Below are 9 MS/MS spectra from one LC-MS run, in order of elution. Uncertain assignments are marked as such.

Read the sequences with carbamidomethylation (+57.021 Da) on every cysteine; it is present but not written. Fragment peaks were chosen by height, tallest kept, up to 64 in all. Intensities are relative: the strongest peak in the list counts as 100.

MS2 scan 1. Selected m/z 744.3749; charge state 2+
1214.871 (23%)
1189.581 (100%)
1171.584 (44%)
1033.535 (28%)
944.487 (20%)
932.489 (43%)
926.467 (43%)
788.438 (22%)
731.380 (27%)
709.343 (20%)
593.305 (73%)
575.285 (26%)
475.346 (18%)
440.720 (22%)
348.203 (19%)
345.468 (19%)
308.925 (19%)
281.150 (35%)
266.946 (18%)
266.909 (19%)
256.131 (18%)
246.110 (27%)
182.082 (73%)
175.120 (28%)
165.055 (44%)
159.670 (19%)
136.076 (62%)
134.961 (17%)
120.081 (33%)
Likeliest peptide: SGTPLHPELTSSVY (confidence 90%)
Theoretical neutral mass: 1486.7304 Da | Matched intensity: 50% | Source protein: glucan endo-1,3-beta-D-glucosidase (OLEA9_A120070, A0A8S0SYM4) | Observed mass: 1486.735 Da | Peptide ends: one end was not made by the enzyme
What each peak is:
- 136.076: imm(Y)
- 182.082: y1
- 246.110: b3
- 256.131: int GTP
- 281.150: y2
- 348.203: int PLH
- 593.305: b6
- 932.489: b9
- 1033.535: b10
- 1189.581: b12-H2O

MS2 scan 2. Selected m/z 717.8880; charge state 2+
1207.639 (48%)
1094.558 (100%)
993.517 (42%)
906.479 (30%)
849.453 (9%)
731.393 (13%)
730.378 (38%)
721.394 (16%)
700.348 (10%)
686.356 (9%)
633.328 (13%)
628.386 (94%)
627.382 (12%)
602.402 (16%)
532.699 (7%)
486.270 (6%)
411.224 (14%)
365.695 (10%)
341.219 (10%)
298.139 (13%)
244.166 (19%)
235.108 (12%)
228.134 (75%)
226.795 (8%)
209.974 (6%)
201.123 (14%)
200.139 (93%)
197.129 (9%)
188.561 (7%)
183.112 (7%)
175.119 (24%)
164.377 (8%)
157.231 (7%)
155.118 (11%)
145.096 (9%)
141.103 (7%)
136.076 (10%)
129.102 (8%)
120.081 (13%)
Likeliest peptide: NIITSGQGFGATIR (confidence 99%)
Theoretical neutral mass: 1433.7627 Da | Matched intensity: 54% | Source protein: chitinase (OLEA9_A060505, A0A8S0PUT7) | Observed mass: 1433.761 Da | Peptide ends: one end was not made by the enzyme
What each peak is:
- 120.081: imm(F)
- 175.119: y1
- 200.139: a2
- 228.134: b2
- 341.219: b3
- 721.394: y7
- 849.453: y8
- 906.479: y9
- 993.517: y10
- 1094.558: y11
- 1207.639: y12

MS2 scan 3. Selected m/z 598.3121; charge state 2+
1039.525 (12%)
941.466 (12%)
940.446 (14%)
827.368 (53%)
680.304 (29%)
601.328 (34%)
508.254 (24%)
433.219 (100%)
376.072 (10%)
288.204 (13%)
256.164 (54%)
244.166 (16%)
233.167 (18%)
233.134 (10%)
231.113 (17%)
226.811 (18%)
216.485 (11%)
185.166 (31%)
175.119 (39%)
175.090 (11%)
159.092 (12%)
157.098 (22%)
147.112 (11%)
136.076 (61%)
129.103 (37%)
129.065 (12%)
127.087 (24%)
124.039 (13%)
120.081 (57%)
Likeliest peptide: GVVIFGDGP(ox)YR (confidence 70%)
Observed mass: 1194.610 Da
What each peak is:
- 120.081: imm(F)
- 129.103: a2
- 136.076: imm(Y)
- 157.098: b2
- 175.119: y1
- 256.164: b3
- 433.219: y3-H2O
- 508.254: y4
- 680.304: y6
- 827.368: y7
- 940.446: y8
- 1039.525: y9

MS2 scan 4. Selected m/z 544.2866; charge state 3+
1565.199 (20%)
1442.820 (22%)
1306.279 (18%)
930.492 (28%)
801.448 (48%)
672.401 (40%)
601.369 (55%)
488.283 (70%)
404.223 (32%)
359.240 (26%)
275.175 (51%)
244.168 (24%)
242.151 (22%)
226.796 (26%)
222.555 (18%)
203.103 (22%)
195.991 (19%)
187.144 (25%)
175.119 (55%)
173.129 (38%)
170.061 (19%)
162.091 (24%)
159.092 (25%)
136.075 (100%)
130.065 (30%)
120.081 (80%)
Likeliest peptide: LQNASSVEEALEIAR isolated at M+1 (confidence 95%)
Theoretical neutral mass: 1628.8370 Da | Matched intensity: 37% | Source protein: monodehydroascorbate reductase (NADH) (OLEA9_A103723, A0A8S0U2B1) | Observed mass: 1629.838 Da (M+1 peak)
What each peak is:
- 175.119: y1
- 242.151: b2
- 359.240: y3
- 488.283: y4
- 601.369: y5
- 672.401: y6
- 801.448: y7
- 930.492: y8

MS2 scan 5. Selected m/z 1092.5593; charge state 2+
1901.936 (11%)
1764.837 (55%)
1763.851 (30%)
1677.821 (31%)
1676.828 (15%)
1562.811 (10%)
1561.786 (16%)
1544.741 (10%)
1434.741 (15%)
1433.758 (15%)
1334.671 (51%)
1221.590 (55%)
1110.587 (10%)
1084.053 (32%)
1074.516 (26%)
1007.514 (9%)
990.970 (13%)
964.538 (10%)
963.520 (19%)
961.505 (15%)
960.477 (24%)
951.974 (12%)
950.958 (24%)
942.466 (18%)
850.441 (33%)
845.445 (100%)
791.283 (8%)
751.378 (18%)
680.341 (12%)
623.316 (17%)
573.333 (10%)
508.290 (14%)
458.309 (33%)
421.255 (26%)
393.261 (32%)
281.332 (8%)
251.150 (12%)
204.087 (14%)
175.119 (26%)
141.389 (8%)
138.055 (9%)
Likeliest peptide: GLLHSDQVLFNN(deam)GSQDALVR (confidence 99%)
Theoretical neutral mass: 2183.0971 Da | Matched intensity: 75% | Source protein: Peroxidase (OLEA9_A000398, A0A8S0QYF1) | Observed mass: 2183.104 Da
What each peak is:
- 175.119: y1
- 251.150: int LH
- 393.261: a4
- 421.255: b4
- 458.309: y4
- 508.290: b5
- 573.333: y5
- 623.316: b6
- 751.378: b7
- 845.445: y8
- 850.441: b8
- 942.466: y9-H2O
- 950.958: y17++
- 960.477: y9
- 963.520: b9
- 1007.514: y18++
- 1074.516: y10
- 1084.053: precursor-NH3++
- 1110.587: b10
- 1221.590: y11
- 1334.671: y12
- 1433.758: y13
- 1544.741: y14-NH3
- 1561.786: y14
- 1676.828: y15
- 1763.851: y16

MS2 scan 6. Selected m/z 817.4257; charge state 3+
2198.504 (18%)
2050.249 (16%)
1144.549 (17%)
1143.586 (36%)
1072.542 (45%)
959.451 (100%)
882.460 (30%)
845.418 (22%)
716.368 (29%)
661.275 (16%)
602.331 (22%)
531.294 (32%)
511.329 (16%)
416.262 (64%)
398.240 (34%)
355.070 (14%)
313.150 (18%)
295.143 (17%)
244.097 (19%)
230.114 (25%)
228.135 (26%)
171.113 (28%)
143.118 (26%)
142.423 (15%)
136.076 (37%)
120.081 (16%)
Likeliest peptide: AVLNIGANEPSQLAINENAN(deam)GLAR (confidence 99%)
Theoretical neutral mass: 2449.2561 Da | Matched intensity: 74% | Source protein: Fructose-bisphosphate aldolase (OLEA9_A093842, A0A8S0SBM6) | Observed mass: 2449.255 Da
What each peak is:
- 143.118: a2
- 171.113: b2
- 228.135: int LN
- 295.143: int PSQ-H2O
- 313.150: int PSQ
- 398.240: b4
- 416.262: y4
- 511.329: b5
- 531.294: y5
- 602.331: y6
- 716.368: y7
- 845.418: y8
- 882.460: b9
- 959.451: y9
- 1072.542: y10
- 1143.586: y11

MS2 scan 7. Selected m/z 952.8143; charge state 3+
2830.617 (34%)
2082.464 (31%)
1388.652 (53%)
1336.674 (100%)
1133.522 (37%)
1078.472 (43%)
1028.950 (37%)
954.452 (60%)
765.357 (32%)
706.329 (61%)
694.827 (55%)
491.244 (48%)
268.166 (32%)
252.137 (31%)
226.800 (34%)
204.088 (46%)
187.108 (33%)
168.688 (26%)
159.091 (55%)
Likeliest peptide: VSVSTTSESVNISVEPATLTFSQTNEK isolated at M+1 (confidence 60%)
Observed mass: 2855.421 Da (M+1 peak)
What each peak is:
- 187.108: b2
- 268.166: b3-H2O
- 491.244: y4
- 706.329: y6
- 954.452: y8
- 1336.674: y12

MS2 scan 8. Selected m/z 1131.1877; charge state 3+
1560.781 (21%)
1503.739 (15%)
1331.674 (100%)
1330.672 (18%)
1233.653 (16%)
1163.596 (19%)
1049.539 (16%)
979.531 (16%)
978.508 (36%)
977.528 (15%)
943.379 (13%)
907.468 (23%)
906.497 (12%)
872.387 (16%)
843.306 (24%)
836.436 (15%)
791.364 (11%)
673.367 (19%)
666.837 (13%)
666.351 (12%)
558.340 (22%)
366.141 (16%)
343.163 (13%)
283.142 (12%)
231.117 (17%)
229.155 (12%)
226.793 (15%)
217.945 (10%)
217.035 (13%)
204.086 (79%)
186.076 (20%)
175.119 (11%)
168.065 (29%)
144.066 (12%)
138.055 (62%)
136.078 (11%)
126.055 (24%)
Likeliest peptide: MVVSETGWPSNGDENEVGATPANAAAYN(deam)GNLVR (confidence 90%)
Theoretical neutral mass: 3390.5423 Da | Matched intensity: 47% | Source protein: glucan endo-1,3-beta-D-glucosidase (OLEA9_A078014, A0A8S0UNL5) | Observed mass: 3390.541 Da
What each peak is:
- 136.078: imm(Y)
- 175.119: y1
- 231.117: b2
- 283.142: int PAN
- 343.163: int NEV
- 558.340: y5
- 666.351: y13++
- 673.367: y6
- 836.436: y7
- 872.387: b8-H2O
- 907.468: y8
- 978.508: y9
- 1049.539: y10
- 1163.596: y11
- 1331.674: y13
- 1503.739: y15
- 1560.781: y16

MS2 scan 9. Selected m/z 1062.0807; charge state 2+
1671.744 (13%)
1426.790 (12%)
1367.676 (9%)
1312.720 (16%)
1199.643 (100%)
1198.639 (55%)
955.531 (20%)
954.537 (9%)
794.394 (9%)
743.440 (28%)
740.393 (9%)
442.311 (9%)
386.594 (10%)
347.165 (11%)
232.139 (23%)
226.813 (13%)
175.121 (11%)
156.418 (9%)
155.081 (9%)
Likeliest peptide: AILDNGLNLPFPDGLLIN(deam)GR (confidence 90%)
Theoretical neutral mass: 2122.1423 Da | Matched intensity: 61% | Source protein: L-ascorbate oxidase homolog (OLEA9_A064167, A0A8S0QN07) | Observed mass: 2122.147 Da
What each peak is:
- 175.121: y1
- 232.139: y2
- 347.165: y3
- 743.440: y7
- 794.394: b8-NH3
- 955.531: y9
- 1199.643: y11
- 1312.720: y12
- 1426.790: y13

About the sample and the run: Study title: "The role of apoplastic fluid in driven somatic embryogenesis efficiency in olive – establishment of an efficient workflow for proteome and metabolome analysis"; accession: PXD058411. Origin (species): Olea europaea subsp. europaea. Experimental condition: strain: cultivar Galega vulgar, embryogenic line; material: conditioned culture medium (secretome). Protease used: trypsin. Data were collected on Orbitrap Exploris 240.